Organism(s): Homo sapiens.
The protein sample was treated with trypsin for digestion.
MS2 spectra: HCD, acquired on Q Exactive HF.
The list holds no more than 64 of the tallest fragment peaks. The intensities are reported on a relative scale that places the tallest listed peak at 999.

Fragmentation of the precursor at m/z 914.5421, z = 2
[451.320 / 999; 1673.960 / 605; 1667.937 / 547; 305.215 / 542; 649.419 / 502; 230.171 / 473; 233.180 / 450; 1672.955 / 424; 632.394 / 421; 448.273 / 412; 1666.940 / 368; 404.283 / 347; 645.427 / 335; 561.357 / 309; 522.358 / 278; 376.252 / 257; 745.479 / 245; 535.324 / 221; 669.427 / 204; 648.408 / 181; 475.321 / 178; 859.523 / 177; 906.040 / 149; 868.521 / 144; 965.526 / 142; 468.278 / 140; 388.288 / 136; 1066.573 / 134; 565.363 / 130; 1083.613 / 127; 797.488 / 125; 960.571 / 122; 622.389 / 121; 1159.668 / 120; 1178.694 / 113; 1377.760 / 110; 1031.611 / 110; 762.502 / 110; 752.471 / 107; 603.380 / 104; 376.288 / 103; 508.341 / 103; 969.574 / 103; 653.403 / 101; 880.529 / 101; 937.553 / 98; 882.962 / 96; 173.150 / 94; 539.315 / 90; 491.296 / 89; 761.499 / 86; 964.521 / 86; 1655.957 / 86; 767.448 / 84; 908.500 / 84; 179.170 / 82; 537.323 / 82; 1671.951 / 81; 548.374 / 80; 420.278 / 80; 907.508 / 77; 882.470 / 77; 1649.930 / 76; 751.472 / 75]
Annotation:
ion	m/z
cleaved tag	305.22
a1	420.28
b1	448.27
y1	451.32
y2	522.36
b2	561.36
b3	632.39
y3	669.43
b4	745.48
y4	797.49
b5	859.52
y5	868.52
precursor-NH3++	906.04
b6	960.57
y6	969.57
b7	1031.61
y7	1083.61
b8	1159.67
y8-H2O	1178.69
b10	1377.76
Match: (tmtpro)-E(me)LALNTAQFAK(tmtpro) (prob. 90%)
Modifications: a TMTpro tag on the N-terminus, methylation on E1 and a TMTpro tag on K11; Molecular formula: C71[13C]14H140N16[15N]4O23; Share of listed intensity explained: 38%; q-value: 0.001; Neutral mass: 1827.070 Da; Residues the ladder does not order: none